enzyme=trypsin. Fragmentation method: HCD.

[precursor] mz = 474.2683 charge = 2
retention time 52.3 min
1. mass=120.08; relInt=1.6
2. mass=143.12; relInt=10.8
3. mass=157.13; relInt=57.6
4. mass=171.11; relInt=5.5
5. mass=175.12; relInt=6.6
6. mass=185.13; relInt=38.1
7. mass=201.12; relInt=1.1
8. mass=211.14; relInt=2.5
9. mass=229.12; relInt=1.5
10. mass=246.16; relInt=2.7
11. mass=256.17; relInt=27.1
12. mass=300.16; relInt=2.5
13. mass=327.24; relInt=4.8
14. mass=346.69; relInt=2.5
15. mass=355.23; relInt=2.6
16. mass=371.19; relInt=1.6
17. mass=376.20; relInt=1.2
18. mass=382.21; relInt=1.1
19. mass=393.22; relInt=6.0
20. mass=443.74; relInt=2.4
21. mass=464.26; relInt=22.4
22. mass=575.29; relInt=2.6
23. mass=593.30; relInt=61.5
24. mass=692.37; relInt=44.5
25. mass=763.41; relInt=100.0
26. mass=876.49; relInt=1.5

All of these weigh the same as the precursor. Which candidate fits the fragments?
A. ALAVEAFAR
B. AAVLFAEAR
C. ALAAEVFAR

Candidate A. Matched b and y ion counts: 13 for A, 5 for B and 10 for C.

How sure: 99%
Identified fragments:
mz,ion
763.41,y7
593.30,y5
157.13,a2
692.37,y6
185.13,b2
256.17,b3
464.26,y4
143.12,AV-28 internal
175.12,y1
393.22,y3
171.11,AV internal
327.24,a4
246.16,y2
575.29,y5-18
355.23,b4
300.16,AVE internal
346.69,y6^2+
120.08,imm(F)
371.19,AVEA internal
229.12,VE internal
876.49,y8
376.20,y3-17
201.12,VE-28 internal
382.21,y7^2+